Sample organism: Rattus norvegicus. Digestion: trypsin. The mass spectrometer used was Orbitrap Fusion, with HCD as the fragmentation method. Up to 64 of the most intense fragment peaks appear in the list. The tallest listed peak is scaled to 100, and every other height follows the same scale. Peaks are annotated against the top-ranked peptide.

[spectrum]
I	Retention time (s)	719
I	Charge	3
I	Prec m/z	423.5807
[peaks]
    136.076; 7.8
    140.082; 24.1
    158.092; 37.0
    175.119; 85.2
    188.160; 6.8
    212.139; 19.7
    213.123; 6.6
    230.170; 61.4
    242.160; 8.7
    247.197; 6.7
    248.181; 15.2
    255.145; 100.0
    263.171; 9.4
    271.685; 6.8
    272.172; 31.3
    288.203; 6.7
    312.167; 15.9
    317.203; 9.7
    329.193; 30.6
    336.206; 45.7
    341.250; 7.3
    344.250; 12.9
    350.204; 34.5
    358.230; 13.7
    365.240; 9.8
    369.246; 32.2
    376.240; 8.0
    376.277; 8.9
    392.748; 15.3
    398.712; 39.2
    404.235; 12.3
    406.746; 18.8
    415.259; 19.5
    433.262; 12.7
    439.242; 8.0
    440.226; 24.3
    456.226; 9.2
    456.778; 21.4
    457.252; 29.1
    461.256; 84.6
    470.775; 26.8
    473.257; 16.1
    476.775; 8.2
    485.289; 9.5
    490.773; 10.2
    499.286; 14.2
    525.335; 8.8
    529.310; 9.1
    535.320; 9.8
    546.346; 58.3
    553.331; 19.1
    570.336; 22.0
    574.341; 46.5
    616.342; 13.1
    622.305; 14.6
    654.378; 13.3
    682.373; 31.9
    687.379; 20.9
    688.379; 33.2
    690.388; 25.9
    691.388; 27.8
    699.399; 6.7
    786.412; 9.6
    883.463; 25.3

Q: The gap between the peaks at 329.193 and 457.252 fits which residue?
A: It works out to 128.059, which fits glutamine (Q) (residue mass 128.059).

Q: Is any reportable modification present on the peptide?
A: Yes, the peptide has a TMT 6/10/11-plex tag on the N-terminus.

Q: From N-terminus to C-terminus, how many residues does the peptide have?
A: 9 residues.

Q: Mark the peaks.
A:
  175.119 y1 +R
  272.172 y2 +P
  329.193 y3 +G
  457.252 y4 +Q
  570.336 y5 +L
  786.412 y7 +SE
  883.463 y8 +P
  699.399 b4
  350.204 b4(2+)
  406.746 b5(2+) +L
  470.775 b6(2+) +Q
  499.286 b7(2+) +G
  158.092 y1-NH3
  255.145 y2-NH3
  312.167 y3-NH3
  439.242 y4-H2O
  440.226 y4-NH3
  553.331 b3-NH3
  682.373 b4-NH3
  490.773 b7-NH3(2+)
  230.170 whole tag

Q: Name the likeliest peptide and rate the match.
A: {"(tmt)-RPSELQGPR": 0.99}

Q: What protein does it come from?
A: Family with sequence similarity 217, member B (Fam217b, D3ZSF0), residues 86 to 94.